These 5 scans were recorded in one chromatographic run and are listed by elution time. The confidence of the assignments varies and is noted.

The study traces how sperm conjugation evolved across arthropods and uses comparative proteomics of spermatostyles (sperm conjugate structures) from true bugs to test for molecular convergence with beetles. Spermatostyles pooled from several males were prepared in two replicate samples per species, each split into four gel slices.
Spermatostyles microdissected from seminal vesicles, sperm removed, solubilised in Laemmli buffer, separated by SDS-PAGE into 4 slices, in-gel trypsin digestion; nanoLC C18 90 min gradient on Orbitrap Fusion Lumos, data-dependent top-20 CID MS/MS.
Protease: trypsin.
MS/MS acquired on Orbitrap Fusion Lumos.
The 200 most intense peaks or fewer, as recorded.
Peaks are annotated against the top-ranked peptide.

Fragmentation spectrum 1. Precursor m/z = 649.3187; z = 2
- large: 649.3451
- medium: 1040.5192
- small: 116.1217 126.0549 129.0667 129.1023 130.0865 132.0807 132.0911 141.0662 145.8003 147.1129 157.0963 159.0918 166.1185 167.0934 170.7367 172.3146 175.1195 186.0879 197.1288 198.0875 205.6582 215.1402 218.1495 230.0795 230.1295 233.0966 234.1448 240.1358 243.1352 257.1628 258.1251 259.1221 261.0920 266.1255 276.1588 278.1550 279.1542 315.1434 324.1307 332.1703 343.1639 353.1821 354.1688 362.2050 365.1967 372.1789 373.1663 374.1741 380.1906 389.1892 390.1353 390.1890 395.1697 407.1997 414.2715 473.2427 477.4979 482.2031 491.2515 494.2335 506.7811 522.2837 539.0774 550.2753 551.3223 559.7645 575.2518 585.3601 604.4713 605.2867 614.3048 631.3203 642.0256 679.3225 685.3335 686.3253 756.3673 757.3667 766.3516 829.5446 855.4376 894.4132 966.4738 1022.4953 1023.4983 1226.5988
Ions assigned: 129.1023: y1-H2O+, 130.0865: y1-NH3+, 147.1129: y1+, 159.0918: imm. W, 186.0879: int(GQ), 230.1295: a2+, 257.1628: y2-H2O+, 258.1251: b2+, 266.1255: int(AH[Carbamidomethyl]), 315.1434: b3+, 324.1307: int(H[Carbamidomethyl]E), 343.1639: y5++, 362.2050: y3+, 365.1967: int(VAH[Carbamidomethyl]), 395.1697: int(AH[Carbamidomethyl]E), 473.2427: y4-H2O+, 482.2031: int(AH[Carbamidomethyl]ES), 491.2515: y4+, 605.2867: y10-NH3++, 685.3335: y5+, 756.3673: y6+, 757.3667: y6+ M+1, 855.4376: y7+, 966.4738: y8-NH3+, 1022.4953: y9-H2O+, 1023.4983: y9-H2O+ M+1, 1040.5192: y9+, 1226.5988: y10+
Leading candidate: AWGQVAH[Carbamidomethyl]ESQK - favoured, 75%

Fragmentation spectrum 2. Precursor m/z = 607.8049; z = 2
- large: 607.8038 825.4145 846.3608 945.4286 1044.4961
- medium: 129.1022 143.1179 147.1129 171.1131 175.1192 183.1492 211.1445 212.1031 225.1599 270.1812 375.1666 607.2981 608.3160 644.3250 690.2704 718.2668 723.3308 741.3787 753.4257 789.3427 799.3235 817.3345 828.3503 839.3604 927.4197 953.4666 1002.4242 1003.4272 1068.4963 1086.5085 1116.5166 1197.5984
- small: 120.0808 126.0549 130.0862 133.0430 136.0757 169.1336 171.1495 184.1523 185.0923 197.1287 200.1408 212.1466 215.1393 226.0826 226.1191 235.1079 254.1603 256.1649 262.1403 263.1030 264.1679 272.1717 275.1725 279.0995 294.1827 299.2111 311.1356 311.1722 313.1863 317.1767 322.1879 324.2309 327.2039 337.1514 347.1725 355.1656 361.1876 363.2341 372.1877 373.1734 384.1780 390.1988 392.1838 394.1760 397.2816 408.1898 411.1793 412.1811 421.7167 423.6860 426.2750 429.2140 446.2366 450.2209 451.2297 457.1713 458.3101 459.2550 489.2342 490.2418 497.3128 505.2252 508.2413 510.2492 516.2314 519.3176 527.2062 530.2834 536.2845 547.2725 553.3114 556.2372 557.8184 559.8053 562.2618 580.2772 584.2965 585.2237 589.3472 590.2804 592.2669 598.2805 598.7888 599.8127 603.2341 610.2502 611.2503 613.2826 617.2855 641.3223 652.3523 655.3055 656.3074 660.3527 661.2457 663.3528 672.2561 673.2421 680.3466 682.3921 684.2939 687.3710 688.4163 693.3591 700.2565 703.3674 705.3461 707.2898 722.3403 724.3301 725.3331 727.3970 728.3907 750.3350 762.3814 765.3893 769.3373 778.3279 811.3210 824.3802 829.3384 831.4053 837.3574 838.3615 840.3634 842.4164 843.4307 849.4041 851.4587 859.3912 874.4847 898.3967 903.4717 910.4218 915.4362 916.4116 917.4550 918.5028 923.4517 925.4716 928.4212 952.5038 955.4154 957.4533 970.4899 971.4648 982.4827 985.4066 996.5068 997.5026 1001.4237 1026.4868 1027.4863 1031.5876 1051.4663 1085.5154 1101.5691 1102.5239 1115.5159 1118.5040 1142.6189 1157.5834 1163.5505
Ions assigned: 129.1022: y1-H2O+, 130.0862: y1-NH3+, 136.0757: imm. Y, 143.1179: a2+, 147.1129: y1+, 171.1131: b2+, 256.1649: int(VVG), 262.1403: y2+, 270.1812: b3+, 372.1877: y3-H2O+, 373.1734: y3-NH3+, 390.1988: y3+, 423.6860: y7++, 426.2750: b5+, 457.1713: int(GVYD[Cation:Na]), 527.2062: y4+, 607.8038: parent++, 672.2561: y5-H2O+, 673.2421: y5-NH3+, 690.2704: y5+, 789.3427: y6+, 825.4145: b8+, 828.3503: y7-H2O+, 829.3384: y7-NH3+, 846.3608: y7+, 925.4716: a9+, 927.4197: y8-H2O+, 928.4212: y8-H2O+ M+1, 945.4286: y8+, 953.4666: b9+, 1026.4868: y9-H2O+, 1027.4863: y9-H2O+ M+1, 1044.4961: y9+, 1051.4663: b10-NH3+, 1068.4963: b10+, 1157.5834: y10+
Leading candidate: GLVVGVYDQDK with a sodium ion in place of a proton (+21.982 Da) (unlocalised) - probable, 90%

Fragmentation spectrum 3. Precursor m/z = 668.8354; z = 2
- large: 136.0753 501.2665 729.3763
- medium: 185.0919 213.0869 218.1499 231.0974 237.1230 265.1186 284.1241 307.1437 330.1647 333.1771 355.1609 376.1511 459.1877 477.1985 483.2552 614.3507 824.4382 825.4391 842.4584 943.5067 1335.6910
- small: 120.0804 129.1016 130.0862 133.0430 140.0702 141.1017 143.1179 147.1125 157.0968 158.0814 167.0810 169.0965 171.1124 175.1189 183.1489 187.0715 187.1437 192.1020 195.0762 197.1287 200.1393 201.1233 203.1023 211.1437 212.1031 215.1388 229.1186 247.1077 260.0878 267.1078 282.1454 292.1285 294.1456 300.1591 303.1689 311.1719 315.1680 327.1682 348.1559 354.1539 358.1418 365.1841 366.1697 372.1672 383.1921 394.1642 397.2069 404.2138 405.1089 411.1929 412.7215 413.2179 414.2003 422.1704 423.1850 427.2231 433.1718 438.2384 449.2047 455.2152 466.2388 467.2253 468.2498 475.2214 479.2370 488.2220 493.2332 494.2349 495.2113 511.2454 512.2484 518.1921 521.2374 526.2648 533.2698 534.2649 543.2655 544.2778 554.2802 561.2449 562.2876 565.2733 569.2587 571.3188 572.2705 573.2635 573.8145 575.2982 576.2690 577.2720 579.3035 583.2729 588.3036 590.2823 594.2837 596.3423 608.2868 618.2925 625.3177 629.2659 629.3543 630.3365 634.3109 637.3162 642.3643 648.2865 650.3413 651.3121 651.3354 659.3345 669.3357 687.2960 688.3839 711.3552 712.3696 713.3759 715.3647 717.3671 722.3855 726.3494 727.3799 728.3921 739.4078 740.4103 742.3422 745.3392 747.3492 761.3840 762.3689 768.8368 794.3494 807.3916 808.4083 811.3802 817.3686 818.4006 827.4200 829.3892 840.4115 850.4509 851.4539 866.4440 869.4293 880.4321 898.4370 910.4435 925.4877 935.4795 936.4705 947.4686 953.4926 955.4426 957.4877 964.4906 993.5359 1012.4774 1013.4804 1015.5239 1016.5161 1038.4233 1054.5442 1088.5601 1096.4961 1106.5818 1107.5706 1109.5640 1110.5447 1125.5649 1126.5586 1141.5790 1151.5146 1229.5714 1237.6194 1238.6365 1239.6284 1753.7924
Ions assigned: 129.1016: y1-H2O+, 130.0862: y1-NH3+, 136.0753: imm. Y, 141.1017: int(PA-CO), 147.1125: y1+, 169.0965: int(PA), 183.1489: int(IP-CO), 187.0715: int(AD), 187.1437: int(TI-CO), 197.1287: int(TI-H2O), 200.1393: y2-H2O+, 201.1233: y2-NH3+, 203.1023: a2+, 211.1437: int(IP), 213.0869: b2-H2O+, 215.1388: int(TI), 218.1499: y2+, 229.1186: int(ID), 231.0974: b2+, 237.1230: int(TY-CO), 247.1077: int(TY-H2O), 265.1186: int(TY), 284.1241: int(PAD), 315.1680: y3-H2O+, 330.1647: int(TID), 333.1771: y3+, 355.1609: int(PADA), 366.1697: a3+, 376.1511: b3-H2O+, 394.1642: b3+, 397.2069: int(DIPA), 404.2138: y4+, 413.2179: y8-NH3++, 477.1985: b4-H2O+, 483.2552: y5-H2O+, 495.2113: b4+, 501.2665: y5+, 590.2823: b5-H2O+, 596.3423: y6-H2O+, 608.2868: b5+, 614.3507: y6+, 729.3763: y7+, 818.4006: b7-H2O+, 825.4391: y8-NH3+, 842.4584: y8+, 943.5067: y9+, 1088.5601: y10-H2O+, 1106.5818: y10+
Leading candidate: ETYTIDIPADAK - secure, 99%

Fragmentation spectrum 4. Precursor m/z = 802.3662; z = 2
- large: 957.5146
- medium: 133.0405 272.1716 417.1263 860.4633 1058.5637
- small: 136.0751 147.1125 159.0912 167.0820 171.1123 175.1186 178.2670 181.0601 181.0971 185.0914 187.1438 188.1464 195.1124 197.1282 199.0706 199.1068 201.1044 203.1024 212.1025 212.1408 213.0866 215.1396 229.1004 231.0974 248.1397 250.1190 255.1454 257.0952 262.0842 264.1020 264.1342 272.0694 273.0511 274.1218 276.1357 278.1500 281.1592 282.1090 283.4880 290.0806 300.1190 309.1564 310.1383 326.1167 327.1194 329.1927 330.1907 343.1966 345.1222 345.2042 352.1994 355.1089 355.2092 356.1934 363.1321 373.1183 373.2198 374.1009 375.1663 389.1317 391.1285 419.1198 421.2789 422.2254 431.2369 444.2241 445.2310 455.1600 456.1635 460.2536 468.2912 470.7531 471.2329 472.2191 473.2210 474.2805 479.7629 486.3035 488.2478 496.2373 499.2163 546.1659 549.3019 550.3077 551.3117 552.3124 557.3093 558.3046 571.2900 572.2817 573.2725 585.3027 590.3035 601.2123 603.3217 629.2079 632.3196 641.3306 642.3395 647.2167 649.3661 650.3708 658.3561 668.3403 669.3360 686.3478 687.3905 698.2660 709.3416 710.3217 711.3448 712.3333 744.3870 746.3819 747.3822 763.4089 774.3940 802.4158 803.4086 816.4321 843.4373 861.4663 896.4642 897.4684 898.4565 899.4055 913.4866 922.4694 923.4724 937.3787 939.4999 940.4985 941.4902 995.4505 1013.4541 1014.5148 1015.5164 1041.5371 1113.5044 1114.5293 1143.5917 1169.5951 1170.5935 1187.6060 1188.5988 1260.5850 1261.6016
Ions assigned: -
Leading candidate: no confident match

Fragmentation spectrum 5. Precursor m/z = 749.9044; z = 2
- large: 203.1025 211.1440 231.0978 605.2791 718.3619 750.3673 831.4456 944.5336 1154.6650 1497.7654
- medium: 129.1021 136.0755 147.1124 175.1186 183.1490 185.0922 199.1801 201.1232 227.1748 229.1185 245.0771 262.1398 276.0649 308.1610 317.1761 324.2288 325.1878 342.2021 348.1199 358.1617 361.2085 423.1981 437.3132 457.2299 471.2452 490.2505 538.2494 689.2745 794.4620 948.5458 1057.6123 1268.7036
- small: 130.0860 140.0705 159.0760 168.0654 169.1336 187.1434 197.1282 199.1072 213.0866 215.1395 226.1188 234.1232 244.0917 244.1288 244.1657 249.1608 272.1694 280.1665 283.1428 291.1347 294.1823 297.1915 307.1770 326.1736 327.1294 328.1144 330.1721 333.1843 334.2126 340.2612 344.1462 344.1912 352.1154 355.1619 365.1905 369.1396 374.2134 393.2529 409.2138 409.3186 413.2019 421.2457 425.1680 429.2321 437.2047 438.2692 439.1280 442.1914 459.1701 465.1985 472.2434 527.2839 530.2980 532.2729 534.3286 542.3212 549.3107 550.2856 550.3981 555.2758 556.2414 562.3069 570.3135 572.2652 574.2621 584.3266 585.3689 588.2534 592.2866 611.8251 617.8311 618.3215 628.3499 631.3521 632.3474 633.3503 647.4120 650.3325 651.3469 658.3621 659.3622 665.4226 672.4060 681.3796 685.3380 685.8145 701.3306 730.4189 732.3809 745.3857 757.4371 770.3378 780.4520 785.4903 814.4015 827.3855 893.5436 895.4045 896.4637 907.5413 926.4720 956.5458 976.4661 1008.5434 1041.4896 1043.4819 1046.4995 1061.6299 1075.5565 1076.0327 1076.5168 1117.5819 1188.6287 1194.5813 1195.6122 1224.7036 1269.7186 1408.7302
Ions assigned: -
Leading candidate: unassigned